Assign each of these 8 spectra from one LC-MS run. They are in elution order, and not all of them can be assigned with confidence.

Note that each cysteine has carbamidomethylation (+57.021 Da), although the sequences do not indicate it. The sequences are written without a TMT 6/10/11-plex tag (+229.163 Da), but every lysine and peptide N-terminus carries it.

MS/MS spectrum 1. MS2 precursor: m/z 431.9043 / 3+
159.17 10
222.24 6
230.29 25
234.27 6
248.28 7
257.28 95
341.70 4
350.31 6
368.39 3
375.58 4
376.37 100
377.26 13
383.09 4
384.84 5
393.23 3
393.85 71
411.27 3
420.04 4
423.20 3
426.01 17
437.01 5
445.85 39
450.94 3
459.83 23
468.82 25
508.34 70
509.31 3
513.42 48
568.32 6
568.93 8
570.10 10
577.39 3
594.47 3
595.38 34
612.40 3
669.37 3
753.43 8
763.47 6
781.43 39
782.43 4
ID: unassigned
Neutral mass: 1292.691 Da

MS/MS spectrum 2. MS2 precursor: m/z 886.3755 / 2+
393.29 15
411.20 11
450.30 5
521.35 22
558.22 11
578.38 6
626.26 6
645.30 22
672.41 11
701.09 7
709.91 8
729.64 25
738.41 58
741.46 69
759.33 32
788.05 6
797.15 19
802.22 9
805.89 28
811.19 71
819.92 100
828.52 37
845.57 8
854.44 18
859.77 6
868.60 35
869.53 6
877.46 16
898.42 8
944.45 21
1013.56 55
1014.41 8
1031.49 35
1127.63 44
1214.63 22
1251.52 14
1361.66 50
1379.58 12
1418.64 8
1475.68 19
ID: not identified
Neutral mass: 1770.736 Da

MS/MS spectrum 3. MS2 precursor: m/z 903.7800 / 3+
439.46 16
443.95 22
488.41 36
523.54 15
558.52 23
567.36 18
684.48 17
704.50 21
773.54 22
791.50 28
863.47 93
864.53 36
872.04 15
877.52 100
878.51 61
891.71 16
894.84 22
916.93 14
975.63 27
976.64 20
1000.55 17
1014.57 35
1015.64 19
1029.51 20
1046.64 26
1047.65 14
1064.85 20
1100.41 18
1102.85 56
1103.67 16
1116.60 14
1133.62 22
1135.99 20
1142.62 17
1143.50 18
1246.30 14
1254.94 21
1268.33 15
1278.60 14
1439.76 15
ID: no confident match
Neutral mass: 2708.318 Da

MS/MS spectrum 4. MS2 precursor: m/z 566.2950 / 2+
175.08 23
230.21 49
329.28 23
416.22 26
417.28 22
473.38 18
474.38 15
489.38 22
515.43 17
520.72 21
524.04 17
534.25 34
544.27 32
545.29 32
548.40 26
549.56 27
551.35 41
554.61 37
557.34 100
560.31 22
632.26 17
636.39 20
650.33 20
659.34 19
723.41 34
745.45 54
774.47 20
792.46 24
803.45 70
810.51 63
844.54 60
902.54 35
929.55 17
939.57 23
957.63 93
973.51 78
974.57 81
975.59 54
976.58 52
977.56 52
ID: VCFSSFR (0.80); or none of these (0.20)
Neutral mass: 1130.575 Da
Peak labels: 175.08: y1 | 329.28: b1 | 489.38: b2 | 557.34: prec-18^2 | 636.39: b3 | 723.41: b4 | 792.46: b5-18 | 803.45: y6 | 810.51: b5 | 929.55: a6 | 939.57: b6-18 | 957.63: b6

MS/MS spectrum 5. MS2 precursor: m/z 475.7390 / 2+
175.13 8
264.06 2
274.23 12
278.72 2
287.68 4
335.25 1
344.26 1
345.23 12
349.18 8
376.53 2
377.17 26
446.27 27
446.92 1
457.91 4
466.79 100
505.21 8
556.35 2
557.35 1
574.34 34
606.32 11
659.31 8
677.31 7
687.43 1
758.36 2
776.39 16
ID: none found
Neutral mass: 949.463 Da

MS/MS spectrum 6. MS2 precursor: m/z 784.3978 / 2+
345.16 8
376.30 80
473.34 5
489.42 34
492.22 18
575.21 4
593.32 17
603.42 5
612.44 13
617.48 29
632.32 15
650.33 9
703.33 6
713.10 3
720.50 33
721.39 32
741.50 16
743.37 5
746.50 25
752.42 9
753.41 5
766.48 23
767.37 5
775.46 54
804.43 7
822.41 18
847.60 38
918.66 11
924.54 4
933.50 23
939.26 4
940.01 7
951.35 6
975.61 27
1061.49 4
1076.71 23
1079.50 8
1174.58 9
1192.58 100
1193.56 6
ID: DSM[+15.9949]AAAFRPSNR (0.35); or none of these (0.65)
Neutral mass: 1566.781 Da
Peak labels: 345.16: b1 | 376.30: y3 | 473.34: y4 | 603.42: y11-18^2 | 612.44: y11^2 or y5-17 | 632.32: b4-18 | 650.33: b4 | 703.33: b5-18 | 775.46: prec-18^2 | 847.60: y7 | 918.66: y8 | 939.26: b7 | 1174.58: b9-18 | 1192.58: b9 | 1193.56: b9 13C

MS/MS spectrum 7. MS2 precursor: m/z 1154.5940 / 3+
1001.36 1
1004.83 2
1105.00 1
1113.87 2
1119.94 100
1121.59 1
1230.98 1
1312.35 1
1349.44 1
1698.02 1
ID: no confident match
Neutral mass: 3460.760 Da

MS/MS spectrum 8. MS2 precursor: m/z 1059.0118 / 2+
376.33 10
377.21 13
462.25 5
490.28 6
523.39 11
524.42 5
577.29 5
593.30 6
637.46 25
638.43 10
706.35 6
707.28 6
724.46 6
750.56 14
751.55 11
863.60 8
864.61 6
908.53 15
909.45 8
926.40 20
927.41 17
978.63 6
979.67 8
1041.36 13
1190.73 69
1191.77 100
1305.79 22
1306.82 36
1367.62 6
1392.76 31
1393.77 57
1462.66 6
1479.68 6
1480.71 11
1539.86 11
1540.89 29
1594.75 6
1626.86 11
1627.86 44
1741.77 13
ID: CDCVIRWM[+15.9949]NM[+15.9949]NK (0.50); or none of these (0.50)
Neutral mass: 2116.009 Da
Peak labels: 376.33: y1 | 490.28: y2 | 637.46: y3 | 638.43: y3 13C | 1462.66: b9-18 | 1480.71: b9 | 1627.86: b10 | 1741.77: b11

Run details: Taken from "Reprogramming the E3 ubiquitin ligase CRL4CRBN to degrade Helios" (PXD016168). The sample under study is from Homo sapiens. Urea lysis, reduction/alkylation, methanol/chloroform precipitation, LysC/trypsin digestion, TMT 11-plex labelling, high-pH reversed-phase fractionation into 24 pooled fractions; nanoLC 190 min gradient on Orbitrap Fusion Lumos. Experimental condition: run type: fraction series; strain: Jurkat; material: cells; health: T-cell acute lymphoblastic leukemia cell line; time: 4 hours; tmt channels: vehicle (DMSO) x3, ALV1 1 µM, ALV2 1 µM; fraction: 15. Proteins were proteolysed with trypsin. Mass spectrometer Orbitrap Fusion Lumos, fragmentation CID. Fragment masses are of low resolution, good to about 0.5 m/z.